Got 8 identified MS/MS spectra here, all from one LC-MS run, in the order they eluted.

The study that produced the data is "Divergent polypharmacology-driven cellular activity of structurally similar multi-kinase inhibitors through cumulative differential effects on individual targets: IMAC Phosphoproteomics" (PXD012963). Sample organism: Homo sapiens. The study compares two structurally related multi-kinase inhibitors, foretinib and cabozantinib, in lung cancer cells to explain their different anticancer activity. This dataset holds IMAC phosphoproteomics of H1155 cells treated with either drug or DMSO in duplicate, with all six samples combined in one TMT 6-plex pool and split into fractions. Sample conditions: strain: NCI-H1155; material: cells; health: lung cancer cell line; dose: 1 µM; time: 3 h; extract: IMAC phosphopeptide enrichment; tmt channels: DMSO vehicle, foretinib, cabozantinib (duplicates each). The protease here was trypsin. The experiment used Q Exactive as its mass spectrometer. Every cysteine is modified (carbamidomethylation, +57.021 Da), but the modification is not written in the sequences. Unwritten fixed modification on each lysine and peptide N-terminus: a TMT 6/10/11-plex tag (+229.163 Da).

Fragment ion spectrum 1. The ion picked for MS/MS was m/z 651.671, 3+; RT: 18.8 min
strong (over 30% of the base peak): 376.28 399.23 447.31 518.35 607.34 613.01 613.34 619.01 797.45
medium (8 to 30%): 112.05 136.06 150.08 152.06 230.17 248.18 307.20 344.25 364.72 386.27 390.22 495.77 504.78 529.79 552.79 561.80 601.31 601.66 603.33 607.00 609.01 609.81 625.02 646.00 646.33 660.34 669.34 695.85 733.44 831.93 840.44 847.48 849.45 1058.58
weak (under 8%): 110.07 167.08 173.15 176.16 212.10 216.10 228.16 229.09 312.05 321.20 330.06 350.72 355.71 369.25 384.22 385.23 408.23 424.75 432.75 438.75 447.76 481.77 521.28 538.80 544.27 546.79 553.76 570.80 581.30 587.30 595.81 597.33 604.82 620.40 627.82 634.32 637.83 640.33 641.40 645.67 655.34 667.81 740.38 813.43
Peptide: RPSASS[Phospho]PNNNTAAK
Chance of being right: 85%
Not ruled out: RPSAS[Phospho]SPNNNTAAK (prob. 10%)
Marked peaks for the leading candidate: y1 = 376.28; y2 = 447.31; y3 = 518.35; y5 = 733.44; y6 = 847.48; y8 = 1058.58; y8^2 = 529.79; b1 = 386.27; b4 = 641.40; b4^2 = 321.20; b5^2 = 364.72; b8^2 = 553.76; b10^2 = 667.81; y8-NH3^2 = 521.28; b5-H2O^2 = 355.71; b6-H3PO4 = 797.45; b6-H3PO4^2 = 399.23; b7-H3PO4^2 = 447.76; b8-H3PO4^2 = 504.78; b9-H3PO4^2 = 561.80; b11-H3PO4^2 = 669.34; b13-H3PO4^2 = 740.38; precursor-H3PO4^3 = 619.01; precursor-H2O^3 = 645.67; precursor-NH3^3 = 646.00; internal NT = 216.10; internal NN = 229.09; intact tag = 230.17; precursor-NH3^3+i = 646.33

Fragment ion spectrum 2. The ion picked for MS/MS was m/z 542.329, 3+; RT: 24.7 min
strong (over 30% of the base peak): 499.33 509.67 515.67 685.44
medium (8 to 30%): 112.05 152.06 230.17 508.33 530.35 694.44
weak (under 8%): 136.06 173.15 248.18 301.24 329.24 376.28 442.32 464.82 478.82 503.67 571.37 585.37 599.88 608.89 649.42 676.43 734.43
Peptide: VLEKS[Phospho]PGK
Chance of being right: 99%
Marked peaks: y1 = 376.28; y3 = 530.35; b1 = 329.24; b2 = 442.32; b3 = 571.37; b4^2 = 464.82; y5-H3PO4^2 = 478.82; y7-H3PO4^2 = 599.88; b5-H3PO4^2 = 499.33; a1 = 301.24; precursor-H3PO4^3 = 509.67; intact tag = 230.17

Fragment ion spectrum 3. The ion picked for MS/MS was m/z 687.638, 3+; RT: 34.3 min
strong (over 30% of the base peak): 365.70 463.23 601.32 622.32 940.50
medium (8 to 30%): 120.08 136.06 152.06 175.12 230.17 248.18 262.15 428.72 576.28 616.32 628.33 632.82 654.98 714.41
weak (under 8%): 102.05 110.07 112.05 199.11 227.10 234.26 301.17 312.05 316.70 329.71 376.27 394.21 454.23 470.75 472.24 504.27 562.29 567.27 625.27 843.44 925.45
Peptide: RATGDGS[Phospho]S[Phospho]PELPSLER
Chance of being right: 99%
Marked peaks: y1 = 175.12; y4 = 504.27; y5 = 601.32; y5^2 = 301.17; y6 = 714.41; y7 = 843.44; y8 = 940.50; y8^2 = 470.75; b5^2 = 365.70; b6^2 = 394.21; b7-H3PO4^2 = 428.72; b10-H3PO4^2 = 625.27; precursor-H3PO4^3 = 654.98; immonium E = 102.05; intact tag = 230.17

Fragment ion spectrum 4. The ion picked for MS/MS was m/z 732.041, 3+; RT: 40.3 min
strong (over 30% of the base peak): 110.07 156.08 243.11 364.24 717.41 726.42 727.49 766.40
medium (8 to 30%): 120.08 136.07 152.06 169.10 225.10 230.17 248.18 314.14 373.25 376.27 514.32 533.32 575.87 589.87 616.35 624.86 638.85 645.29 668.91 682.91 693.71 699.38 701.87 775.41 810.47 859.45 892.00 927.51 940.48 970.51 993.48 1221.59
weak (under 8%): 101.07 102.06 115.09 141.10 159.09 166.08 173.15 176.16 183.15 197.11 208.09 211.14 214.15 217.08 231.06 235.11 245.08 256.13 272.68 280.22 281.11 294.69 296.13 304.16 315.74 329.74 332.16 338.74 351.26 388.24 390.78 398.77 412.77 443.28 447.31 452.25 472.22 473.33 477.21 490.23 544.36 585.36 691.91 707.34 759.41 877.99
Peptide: KAS[Phospho]PPSGLWSPAYASH
Chance of being right: 98%
Marked peaks: y1 = 156.08; y2 = 243.11; y3 = 314.14; y4 = 477.21; y6 = 645.29; b2^2 = 329.74; b8^2 = 638.85; b10^2 = 775.41; b12^2 = 859.45; y2-H2O = 225.10; y3-H2O = 296.13; b3-H3PO4 = 727.49; b3-H3PO4^2 = 364.24; b4-H3PO4^2 = 412.77; b7-H3PO4^2 = 533.32; b8-H3PO4^2 = 589.87; b9-H3PO4^2 = 682.91; b10-H3PO4^2 = 726.42; b10-H2O^2 = 766.40; b12-H3PO4^2 = 810.47; b13-H3PO4^2 = 892.00; b14-H3PO4^2 = 927.51; precursor-H3PO4^3 = 699.38; internal PA-CO = 141.10; internal PA = 169.10; internal AY = 235.11; internal SPA = 256.13; internal PAY = 332.16; internal PPSGL = 452.25; internal PAYAS = 490.23; immonium H = 110.07; immonium Y = 136.07; immonium W = 159.09; intact tag = 230.17

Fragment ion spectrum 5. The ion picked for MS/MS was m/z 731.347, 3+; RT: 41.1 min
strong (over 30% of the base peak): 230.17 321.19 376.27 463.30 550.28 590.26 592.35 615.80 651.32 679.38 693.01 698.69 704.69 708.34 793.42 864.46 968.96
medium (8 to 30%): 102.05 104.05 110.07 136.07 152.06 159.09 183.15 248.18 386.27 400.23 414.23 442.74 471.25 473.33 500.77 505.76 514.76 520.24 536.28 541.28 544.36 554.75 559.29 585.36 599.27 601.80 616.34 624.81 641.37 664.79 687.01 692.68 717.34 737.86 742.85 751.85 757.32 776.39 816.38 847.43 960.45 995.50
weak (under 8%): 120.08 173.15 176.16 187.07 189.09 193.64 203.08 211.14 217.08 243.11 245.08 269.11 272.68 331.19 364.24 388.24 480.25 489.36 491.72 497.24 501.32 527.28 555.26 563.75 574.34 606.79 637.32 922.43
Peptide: RWS[Phospho]WGGSAMANSESK
Chance of being right: 99%
Marked peaks: y1 = 376.27; y2 = 463.30; y3 = 592.35; y4 = 679.38; y5 = 793.42; y6 = 864.46; y7 = 995.50; b1 = 386.27; b1^2 = 193.64; b5^2 = 491.72; b6^2 = 520.24; b7^2 = 563.75; b8^2 = 599.27; b9^2 = 664.79; y3-H2O = 574.34; y4-H2O^2 = 331.19; y5-NH3 = 776.39; y6-NH3 = 847.43; b3-H3PO4 = 641.37; b3-H3PO4^2 = 321.19; b4-H3PO4^2 = 414.23; b5-H3PO4^2 = 442.74; b6-H3PO4^2 = 471.25; b7-H3PO4^2 = 514.76; b7-H2O^2 = 554.75; b8-H3PO4^2 = 550.28; b8-H2O^2 = 590.26; b9-H3PO4^2 = 615.80; b10-H3PO4^2 = 651.32; b11-H3PO4^2 = 708.34; b12-H3PO4^2 = 751.85; b13-H3PO4^2 = 816.38; precursor-H3PO4^3 = 698.69; internal SE-CO = 189.09; internal SE = 217.08; immonium E = 102.05; immonium M = 104.05; immonium W = 159.09; intact tag = 230.17

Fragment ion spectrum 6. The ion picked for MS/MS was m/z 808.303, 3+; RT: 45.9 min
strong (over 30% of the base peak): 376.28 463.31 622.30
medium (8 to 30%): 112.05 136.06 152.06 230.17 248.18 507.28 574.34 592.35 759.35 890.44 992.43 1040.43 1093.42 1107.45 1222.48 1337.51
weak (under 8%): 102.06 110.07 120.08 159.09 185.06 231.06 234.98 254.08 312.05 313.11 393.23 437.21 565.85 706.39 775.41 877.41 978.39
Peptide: YNDWS[Phospho]DDDDDS[Phospho]NESK
Chance of being right: 99%
Marked peaks: y1 = 376.28; y2 = 463.31; y3 = 592.35; y4 = 706.39; b1 = 393.23; b2 = 507.28; b3 = 622.30; y3-H2O = 574.34; y5-H3PO4 = 775.41; y6-H3PO4 = 890.44; b5-H3PO4 = 877.41; b6-H3PO4 = 992.43; b7-H3PO4 = 1107.45; b8-H3PO4 = 1222.48; b9-H3PO4 = 1337.51; internal DD = 231.06; immonium E = 102.06; immonium W = 159.09; intact tag = 230.17

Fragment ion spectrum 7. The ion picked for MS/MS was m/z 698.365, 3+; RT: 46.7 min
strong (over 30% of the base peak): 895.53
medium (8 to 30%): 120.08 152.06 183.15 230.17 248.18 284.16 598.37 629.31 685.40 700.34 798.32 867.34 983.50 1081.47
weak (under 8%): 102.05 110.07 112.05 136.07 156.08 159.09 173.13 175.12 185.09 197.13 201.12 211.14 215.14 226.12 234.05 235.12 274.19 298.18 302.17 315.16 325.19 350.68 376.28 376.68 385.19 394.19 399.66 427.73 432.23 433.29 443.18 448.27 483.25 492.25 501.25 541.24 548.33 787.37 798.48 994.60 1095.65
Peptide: SDS[Phospho]QASLTVPLSPQVVR
Chance of being right: 98%
Marked peaks: y1 = 175.12; y2 = 274.19; y5 = 598.37; y6 = 685.40; y7 = 798.48; y8 = 895.53; y8^2 = 448.27; y9 = 994.60; y10 = 1095.65; y10^2 = 548.33; b2 = 432.23; b5 = 798.32; b3-H3PO4 = 501.25; b4-H3PO4 = 629.31; b5-H3PO4 = 700.34; b6-H3PO4 = 787.37; b6-H2O = 867.34; b8-H2O = 1081.47; internal SL-CO = 173.13; internal PL-CO = 183.15; internal SP = 185.09; internal VP = 197.13; internal SL = 201.12; internal PL = 211.14; internal LT = 215.14; internal PQ = 226.12; internal SLT-H2O = 284.16; internal TVP = 298.18; internal SLT = 302.17; internal PQV = 325.19; intact tag = 230.17

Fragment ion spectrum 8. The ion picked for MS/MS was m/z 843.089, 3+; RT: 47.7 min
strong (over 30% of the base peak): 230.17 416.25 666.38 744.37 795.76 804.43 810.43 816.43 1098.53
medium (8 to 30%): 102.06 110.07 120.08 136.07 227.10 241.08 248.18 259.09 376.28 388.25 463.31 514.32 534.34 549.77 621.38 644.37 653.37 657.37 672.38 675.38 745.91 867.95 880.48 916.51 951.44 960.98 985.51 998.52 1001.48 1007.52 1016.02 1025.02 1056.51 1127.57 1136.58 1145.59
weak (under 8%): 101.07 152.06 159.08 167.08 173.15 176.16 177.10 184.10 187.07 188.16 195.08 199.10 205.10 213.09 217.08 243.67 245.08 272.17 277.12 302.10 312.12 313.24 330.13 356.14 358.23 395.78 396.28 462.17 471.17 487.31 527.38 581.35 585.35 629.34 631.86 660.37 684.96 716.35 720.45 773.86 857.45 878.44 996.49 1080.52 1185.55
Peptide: WPFSGKTS[Phospho]PPCSPANLSR
Chance of being right: 85%
Not ruled out: something else (prob. 15%)
Marked peaks: y6 = 657.37; y9 = 1001.48; y10 = 1098.53; y10^2 = 549.77; y17^2 = 1056.51; b1 = 416.25; b3 = 660.37; b5 = 804.43; b6^2 = 581.35; b7^2 = 631.86; y10-H2O = 1080.52; y17-H3PO4^2 = 1007.52; b8-H3PO4^2 = 666.38; a1 = 388.25; precursor-H3PO4^3 = 810.43; immonium F = 120.08; intact tag = 230.17